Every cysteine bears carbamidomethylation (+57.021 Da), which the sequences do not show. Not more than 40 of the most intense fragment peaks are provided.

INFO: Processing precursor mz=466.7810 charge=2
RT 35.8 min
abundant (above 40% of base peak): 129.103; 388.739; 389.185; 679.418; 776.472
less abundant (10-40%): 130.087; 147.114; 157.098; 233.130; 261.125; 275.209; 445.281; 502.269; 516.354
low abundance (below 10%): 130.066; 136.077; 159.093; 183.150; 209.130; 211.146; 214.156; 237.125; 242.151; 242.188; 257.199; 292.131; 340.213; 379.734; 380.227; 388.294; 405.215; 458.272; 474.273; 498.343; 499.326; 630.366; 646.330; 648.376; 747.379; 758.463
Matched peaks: [(147.114, "y1"), (275.209, "y2"), (388.294, "y3"), (516.354, "y4"), (679.418, "y5"), (340.213, "y5++"), (776.472, "y6"), (388.739, "y6++"), (157.098, "b1"), (130.087, "y1-NH3"), (257.199, "y2-H2O"), (498.343, "y4-H2O"), (499.326, "y4-NH3"), (380.227, "y6-NH3++"), (129.103, "a1"), (458.272, "precursor-NH3++"), (214.156, "int. QI-CO"), (233.130, "int. PY-CO"), (242.151, "int. QI"), (242.188, "int. IK"), (261.125, "int. PY"), (292.131, "int. YQ"), (389.185, "int. PYQ"), (405.215, "int. YQI"), (502.269, "int. PYQI"), (630.366, "int. PYQIK"), (136.077, "immonium Y")]
Proposed peptides:
1) (+43.01)-LPYQIKK (probable)
Elemental formula: C44H73N11O11 | Error: -1.8 ppm | Bond coverage: 6 of 6 | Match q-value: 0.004 | Measured neutral mass: 931.547 Da | Residues the ladder does not order: none

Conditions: The proteins underwent trypsin digestion. MS/MS on Orbitrap Exploris 480, fragmentation by HCD.